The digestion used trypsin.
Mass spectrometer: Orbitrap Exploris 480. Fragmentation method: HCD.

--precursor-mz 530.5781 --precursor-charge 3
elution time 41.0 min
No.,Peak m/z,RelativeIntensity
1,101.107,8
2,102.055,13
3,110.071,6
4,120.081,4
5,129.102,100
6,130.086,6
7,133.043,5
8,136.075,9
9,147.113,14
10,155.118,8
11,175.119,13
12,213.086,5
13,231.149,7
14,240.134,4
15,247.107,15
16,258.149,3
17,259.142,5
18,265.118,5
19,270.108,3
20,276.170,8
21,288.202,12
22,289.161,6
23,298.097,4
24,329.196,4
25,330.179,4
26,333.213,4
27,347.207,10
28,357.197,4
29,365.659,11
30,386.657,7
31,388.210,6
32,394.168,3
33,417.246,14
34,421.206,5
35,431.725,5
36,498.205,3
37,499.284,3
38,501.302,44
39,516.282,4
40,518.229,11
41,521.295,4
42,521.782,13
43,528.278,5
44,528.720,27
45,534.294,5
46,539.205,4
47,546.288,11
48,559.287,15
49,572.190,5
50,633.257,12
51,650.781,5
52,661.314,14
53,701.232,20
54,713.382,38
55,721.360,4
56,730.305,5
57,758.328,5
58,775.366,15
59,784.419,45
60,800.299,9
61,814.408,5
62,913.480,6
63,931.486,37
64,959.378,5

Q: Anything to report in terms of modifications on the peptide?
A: Yes. On the peptide: deamidation on N6.

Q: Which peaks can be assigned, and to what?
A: imm K (101.11), a(1) (102.06), imm Y (136.08), y(1) (175.12), b(2)-H2O (240.13), y(3) (289.16), y(8)²⁺ (365.66), y(9)²⁺ (394.17), b(3) (421.21), b(4)-H2O (516.28), y(6) (518.23), y(12)²⁺ (528.72), b(4) (534.29), y(7) (633.26), y(8) (730.31), y(11) (959.38)

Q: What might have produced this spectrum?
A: EKYIPN(deam)GGPDGGDGGR, 0.98

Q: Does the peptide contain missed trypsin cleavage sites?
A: 1 left uncut: after K2.

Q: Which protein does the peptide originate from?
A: GTPase Obg (obgE, A0A4V1YUP9, Bacteroides intestinalis), residues 29 to 44 (other genes whose proteins hold it: 1).

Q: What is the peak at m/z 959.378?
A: The peak at m/z 959.378 belongs to y(11), i.e. the last 11 residues (NGGPDGGDGGR), charge 1+.